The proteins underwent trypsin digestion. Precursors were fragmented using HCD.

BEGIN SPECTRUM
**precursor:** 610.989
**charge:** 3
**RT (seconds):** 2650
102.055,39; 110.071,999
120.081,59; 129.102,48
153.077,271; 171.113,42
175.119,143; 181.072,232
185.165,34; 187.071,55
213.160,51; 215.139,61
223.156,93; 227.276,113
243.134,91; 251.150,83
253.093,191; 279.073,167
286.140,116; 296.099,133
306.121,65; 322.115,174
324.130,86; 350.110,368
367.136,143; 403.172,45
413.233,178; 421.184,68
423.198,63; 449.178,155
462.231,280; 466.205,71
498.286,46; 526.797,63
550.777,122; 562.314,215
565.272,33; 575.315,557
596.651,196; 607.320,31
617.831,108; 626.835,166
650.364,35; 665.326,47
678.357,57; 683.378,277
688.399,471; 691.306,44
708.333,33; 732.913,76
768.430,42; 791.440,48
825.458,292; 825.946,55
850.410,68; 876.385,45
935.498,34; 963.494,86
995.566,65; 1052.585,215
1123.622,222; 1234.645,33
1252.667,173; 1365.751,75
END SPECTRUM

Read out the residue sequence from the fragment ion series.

Precursor m/z 610.989, charge 3+, neutral mass 1829.945 Da.

For the y series, read from the C-terminus and start from water plus a proton (19.018):
y1 175.119: +156.101 = R
y(n) 462.231: +287.112 = maybe T + W; order not shown
y(n) 575.315: +113.084 = L/I
y(n) 688.399: +113.084 = L/I
y(n) 825.458: +137.059 = H
y(n) 995.566: +170.108 = maybe A + V, or G + L/I; order not shown
y(n) 1052.585: +57.019 = G
y(n) 1123.622: +71.037 = A
y(n) 1252.667: +129.045 = E
y(n) 1365.751: +113.084 = L/I
The whole peptide (MH+) lies 465.20 above the last y ion, matching a gap, left open

With a proton (1.007) as the starting point, the b ladder from the N-terminus reads:
b1 181.072: +180.065 = H with the terminal +43.01
b2 296.099: +115.027 = D
b3 367.136: +71.037 = A
b4 466.205: +99.069 = V
b6 708.333: +242.128 = maybe E + L/I, or K + N; order not shown

So far the sequence reads [Carbamyl]-HDAVLEAG(170.108 Da)HLL(287.112 Da)R, with masses in place of the unread parts. Read L as L or I.

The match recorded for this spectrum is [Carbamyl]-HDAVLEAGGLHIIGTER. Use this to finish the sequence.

- GL: calculated 170.106, observed 170.108
- GTE: calculated 287.112, observed 287.112
Whole peptide: calculated 1829.938 Da, measured 1829.945.

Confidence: fairly high, 90%
Annotated peaks: 102.055 -> imm E; 110.071 -> imm H; 153.077 -> a1; 171.113 -> AV internal; 175.119 -> y1; 181.072 -> b1; 185.165 -> VL-CO internal; 187.071 -> DA internal; 213.160 -> VL internal; 215.139 -> LE-CO internal; 223.156 -> LH-CO internal; 243.134 -> LE internal; 251.150 -> LH internal; 286.140 -> DAV internal; 296.099 -> b2; 367.136 -> b3; 413.233 -> y7++; 462.231 -> y4; 466.205 -> b4; 498.286 -> y9++; 526.797 -> y10++; 562.314 -> y11++; 575.315 -> y5; 617.831 -> y12-H2O++; 626.835 -> y12++; 683.378 -> y13++; 688.399 -> y6; 708.333 -> b6; 732.913 -> y14++; 768.430 -> y15++; 825.458 -> y7; 825.946 -> y16++; 995.566 -> y9; 1052.585 -> y10; 1123.622 -> y11; 1234.645 -> y12-H2O; 1252.667 -> y12; 1365.751 -> y13